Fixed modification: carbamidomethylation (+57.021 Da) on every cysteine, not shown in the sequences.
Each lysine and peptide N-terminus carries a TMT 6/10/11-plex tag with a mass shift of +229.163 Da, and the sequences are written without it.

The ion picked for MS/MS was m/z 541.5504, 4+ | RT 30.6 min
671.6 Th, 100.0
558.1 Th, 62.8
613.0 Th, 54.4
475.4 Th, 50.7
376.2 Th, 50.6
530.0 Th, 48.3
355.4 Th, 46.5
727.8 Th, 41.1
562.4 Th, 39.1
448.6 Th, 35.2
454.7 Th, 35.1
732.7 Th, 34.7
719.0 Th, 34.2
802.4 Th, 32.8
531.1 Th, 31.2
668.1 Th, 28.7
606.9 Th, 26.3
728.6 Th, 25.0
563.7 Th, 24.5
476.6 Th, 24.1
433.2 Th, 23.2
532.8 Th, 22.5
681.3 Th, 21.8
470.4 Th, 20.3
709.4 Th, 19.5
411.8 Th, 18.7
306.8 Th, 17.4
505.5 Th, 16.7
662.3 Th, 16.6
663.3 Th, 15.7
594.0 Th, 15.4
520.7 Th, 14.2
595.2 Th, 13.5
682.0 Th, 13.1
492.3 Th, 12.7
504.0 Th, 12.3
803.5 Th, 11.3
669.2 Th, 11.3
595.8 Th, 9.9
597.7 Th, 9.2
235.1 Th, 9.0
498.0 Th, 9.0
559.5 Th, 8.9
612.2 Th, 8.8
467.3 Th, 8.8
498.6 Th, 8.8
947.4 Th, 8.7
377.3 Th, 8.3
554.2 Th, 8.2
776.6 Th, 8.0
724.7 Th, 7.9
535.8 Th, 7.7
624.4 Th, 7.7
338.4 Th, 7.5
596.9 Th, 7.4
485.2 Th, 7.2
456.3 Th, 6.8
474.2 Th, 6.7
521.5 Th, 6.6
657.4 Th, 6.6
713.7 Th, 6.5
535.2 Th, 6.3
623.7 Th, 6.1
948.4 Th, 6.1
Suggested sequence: VNDIMHTGDEIPHVK - near certain, 99%
Modified residues: only the fixed ones | Formula: C89[13C]8H157N23[15N]2O28S | Calculated monoisotopic mass: 2162.1560 Da | Explained intensity: 55% | Backbone bonds with an ion: 10 of 14 | Protein: Arabinose 5-phosphate isomerase KdsD (kdsD, Q8X9J0) | Measured neutral mass: 2162.172 Da
Peaks accounted for:
671.6 Th, 100.0 "b10^2"
558.1 Th, 62.8 "b3"
613.0 Th, 54.4 "y9^2"
475.4 Th, 50.7 "y2"
376.2 Th, 50.6 "y1"
530.0 Th, 48.3 "n/a"
355.4 Th, 46.5 "y4^2"
727.8 Th, 41.1 "b11^2"
562.4 Th, 39.1 "y8^2"
448.6 Th, 35.2 "n/a"
454.7 Th, 35.1 "y10^3"
732.7 Th, 34.7 "n/a"
719.0 Th, 34.2 "b11-H2O^2"
802.4 Th, 32.8 "b5"
531.1 Th, 31.2 "n/a"
668.1 Th, 28.7 "n/a"
606.9 Th, 26.3 "b9^2"
728.6 Th, 25.0 "n/a"
563.7 Th, 24.5 "n/a"
476.6 Th, 24.1 "n/a"
433.2 Th, 23.2 "n/a"
532.8 Th, 22.5 "n/a"
681.3 Th, 21.8 "y10^2"
470.4 Th, 20.3 "b6^2"
709.4 Th, 19.5 "y4"
411.8 Th, 18.7 "y5^2"
306.8 Th, 17.4 "y3^2"
505.5 Th, 16.7 "n/a"
662.3 Th, 16.6 "b10-H2O^2"
663.3 Th, 15.7 "n/a"
594.0 Th, 15.4 "n/a"
520.7 Th, 14.2 "b7^2"
595.2 Th, 13.5 "n/a"
682.0 Th, 13.1 "n/a"
492.3 Th, 12.7 "n/a"
504.0 Th, 12.3 "n/a"
803.5 Th, 11.3 "n/a"
669.2 Th, 11.3 "n/a"
595.8 Th, 9.9 "n/a"
597.7 Th, 9.2 "b9-H2O^2"
235.1 Th, 9.0 "n/a"
498.0 Th, 9.0 "n/a"
559.5 Th, 8.9 "n/a"
612.2 Th, 8.8 "n/a"
467.3 Th, 8.8 "n/a"
498.6 Th, 8.8 "n/a"
947.4 Th, 8.7 "n/a"
377.3 Th, 8.3 "y1 isotope"
554.2 Th, 8.2 "n/a"
776.6 Th, 8.0 "b12^2"
724.7 Th, 7.9 "n/a"
535.8 Th, 7.7 "n/a"
624.4 Th, 7.7 "n/a"
338.4 Th, 7.5 "n/a"
596.9 Th, 7.4 "n/a"
485.2 Th, 7.2 "n/a"
456.3 Th, 6.8 "n/a"
474.2 Th, 6.7 "n/a"
521.5 Th, 6.6 "n/a"
657.4 Th, 6.6 "n/a"
713.7 Th, 6.5 "n/a"
535.2 Th, 6.3 "n/a"
623.7 Th, 6.1 "n/a"
948.4 Th, 6.1 "n/a"

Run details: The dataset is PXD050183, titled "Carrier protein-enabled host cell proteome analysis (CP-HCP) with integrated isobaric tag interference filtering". Origin (species): Escherichia coli. Sample conditions: strain: DH5-alpha; material: cell lysate digest; medium: LB broth. Digestion of the proteins employed trypsin. Tandem mass spectra were obtained on Orbitrap Fusion by means of CID fragmentation. The fragment scans are low resolution (about ±0.5 m/z).